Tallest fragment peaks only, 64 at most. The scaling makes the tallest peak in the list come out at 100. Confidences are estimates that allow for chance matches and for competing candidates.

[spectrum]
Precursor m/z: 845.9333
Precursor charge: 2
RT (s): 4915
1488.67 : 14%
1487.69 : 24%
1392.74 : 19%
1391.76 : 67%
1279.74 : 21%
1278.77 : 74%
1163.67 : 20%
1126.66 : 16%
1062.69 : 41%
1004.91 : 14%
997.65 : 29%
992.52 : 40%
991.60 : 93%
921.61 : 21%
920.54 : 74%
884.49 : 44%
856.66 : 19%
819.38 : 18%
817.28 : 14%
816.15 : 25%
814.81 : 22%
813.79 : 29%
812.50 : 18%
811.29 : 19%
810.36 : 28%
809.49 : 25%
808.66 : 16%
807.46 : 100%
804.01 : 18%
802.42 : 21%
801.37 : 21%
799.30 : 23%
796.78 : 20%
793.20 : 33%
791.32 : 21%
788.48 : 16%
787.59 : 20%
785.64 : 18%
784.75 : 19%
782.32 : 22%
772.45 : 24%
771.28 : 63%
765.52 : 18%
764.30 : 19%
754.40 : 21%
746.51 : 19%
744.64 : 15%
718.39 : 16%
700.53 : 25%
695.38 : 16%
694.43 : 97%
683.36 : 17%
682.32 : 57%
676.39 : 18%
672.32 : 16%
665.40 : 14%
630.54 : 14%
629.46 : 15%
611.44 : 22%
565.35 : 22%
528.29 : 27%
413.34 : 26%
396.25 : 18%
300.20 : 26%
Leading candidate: [Carbamidomethyl]-NQIDTAALIEM[Oxidation]LTGK
P(correct): 70%
Ions assigned:
y5	565.35
y6	694.43
y7	807.46
y8	920.54
y9	991.60
y10	1062.69
y11	1163.67
y12	1278.77
y13	1391.76
b2	300.20
b3	413.34
b4	528.29
b5	629.46
b7	771.28
b8	884.49
b9	997.65
b10	1126.66
b13	1487.69
y6-H2O	676.39
b3-NH3	396.25
b6-H2O	682.32
b7-NH3	754.40
a6	672.32
y6 iso1	695.38
b7 iso1	772.45
y8 iso1	921.61
y9 iso1	992.52
y12 iso1	1279.74
y13 iso1	1392.74
b13 iso1	1488.67

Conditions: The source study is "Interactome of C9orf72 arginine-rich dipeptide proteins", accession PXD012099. Species: Drosophila melanogaster. Proteolysis: trypsin. Acquired on LTQ Orbitrap Velos with CID. Fragment m/z values are accurate only to about 0.5.